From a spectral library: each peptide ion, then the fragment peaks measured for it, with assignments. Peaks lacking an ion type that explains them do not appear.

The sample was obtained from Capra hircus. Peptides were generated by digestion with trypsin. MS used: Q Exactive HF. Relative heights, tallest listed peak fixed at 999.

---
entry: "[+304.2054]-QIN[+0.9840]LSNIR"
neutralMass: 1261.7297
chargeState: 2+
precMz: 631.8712
mass_to_charge: [112.087,158.093,175.119,183.114,200.140,201.124,202.083,228.135,229.120,271.177,288.203,305.211,315.165,385.221,402.246,405.272,433.268,472.251,489.276,518.355,546.349,584.354,585.336,602.362,644.351,661.379,699.380,700.362,717.389,774.461,830.472,975.548]
y: [32,86,322,43,39,66,56,35,41,66,55,59,58,63,41,69,434,35,79,35,88,55,52,999,31,152,47,92,494,28,157,32]
ion: ["R-NH3 immonium","y1-NH3","y1","LS-H2O internal","NI-CO internal","LS internal","SN internal","NI internal","IN[+0.9840] internal","y2-NH3","y2","whole tag","LSN internal","y3-NH3","y3","a1","b1","y4-NH3","y4","a2","b2","y5-H2O","y5-NH3","y5","b3-NH3","b3","y6-H2O","y6-NH3","y6","b4","y7","b6"]
Conf.: near certain, 99%